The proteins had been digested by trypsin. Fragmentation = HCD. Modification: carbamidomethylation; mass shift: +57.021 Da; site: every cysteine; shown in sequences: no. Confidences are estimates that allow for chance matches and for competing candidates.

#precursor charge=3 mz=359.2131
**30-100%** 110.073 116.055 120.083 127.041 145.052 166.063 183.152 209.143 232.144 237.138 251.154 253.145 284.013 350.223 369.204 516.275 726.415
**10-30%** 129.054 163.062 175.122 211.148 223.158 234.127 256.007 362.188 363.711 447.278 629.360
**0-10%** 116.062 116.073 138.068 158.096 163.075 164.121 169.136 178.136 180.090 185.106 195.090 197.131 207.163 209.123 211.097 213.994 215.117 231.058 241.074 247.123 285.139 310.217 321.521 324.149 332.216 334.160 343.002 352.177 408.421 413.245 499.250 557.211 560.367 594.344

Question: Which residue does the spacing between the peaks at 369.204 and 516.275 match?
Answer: Delta = 147.071; match: phenylalanine (F) (residue mass 147.068).

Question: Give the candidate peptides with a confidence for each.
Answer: IHVPIFHGR
Conf.: very high, 99%

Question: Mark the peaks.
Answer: [(175.122, "y1"), (232.144, "y2"), (369.204, "y3"), (185.106, "y3^2"), (516.275, "y4"), (629.360, "y5"), (726.415, "y6"), (363.711, "y6^2"), (413.245, "y7^2"), (321.521, "y8^3"), (251.154, "b2"), (350.223, "b3"), (447.278, "b4"), (560.367, "b5"), (158.096, "y1-NH3"), (215.117, "y2-NH3"), (352.177, "y3-NH3"), (499.250, "y4-NH3"), (332.216, "b3-H2O"), (223.158, "a2"), (169.136, "int(VP-CO)"), (183.152, "int(PI-CO)"), (195.090, "int(HG)"), (197.131, "int(VP)"), (209.143, "int(HV-CO)"), (211.148, "int(PI)"), (237.138, "int(HV)"), (285.139, "int(FH)"), (310.217, "int(VPI)"), (110.073, "immonium H"), (120.083, "immonium F")]